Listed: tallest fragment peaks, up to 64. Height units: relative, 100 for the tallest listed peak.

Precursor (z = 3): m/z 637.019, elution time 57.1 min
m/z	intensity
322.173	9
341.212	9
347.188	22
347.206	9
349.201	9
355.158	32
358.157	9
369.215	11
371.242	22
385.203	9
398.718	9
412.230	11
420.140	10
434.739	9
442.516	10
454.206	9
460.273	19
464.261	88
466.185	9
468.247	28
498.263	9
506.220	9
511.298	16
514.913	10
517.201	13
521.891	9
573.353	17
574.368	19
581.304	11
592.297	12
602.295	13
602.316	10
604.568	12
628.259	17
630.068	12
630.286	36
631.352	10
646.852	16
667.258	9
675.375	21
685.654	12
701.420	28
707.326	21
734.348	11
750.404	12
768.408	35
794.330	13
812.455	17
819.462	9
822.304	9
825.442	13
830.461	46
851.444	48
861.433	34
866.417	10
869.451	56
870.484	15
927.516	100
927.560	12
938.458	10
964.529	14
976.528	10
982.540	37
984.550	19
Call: FLLHQETLPEQLLAEK, 0.99
Modified residues: none; Chemical formula: C88H141N21O26; Protein match: Nuclear pore complex protein Nup133 (NUP133, Q8WUM0); Observed mass: 1908.035 Da
Annotated peaks: 927.516 y8, 464.261 y8++, 869.451 b7, 851.444 b7-H2O, 830.461 y7, 982.540 b8, 768.408 b6, 355.158 int PEQ, 468.247 int LPEQ, 701.420 y6, 347.188 y3, 460.273 y4, 812.455 y7-H2O, 573.353 y5, 511.298 b4, 964.529 b8-H2O, 750.404 b6-H2O, 631.352 parent-NH3+++

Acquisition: The sample material stems from Homo sapiens. Sample conditions: strain: FreeStyle 293-F; material: cells; treatment: biotinylated GCGR antagonist; dose: 1 µM; time: 10 min. The digesting enzyme was trypsin.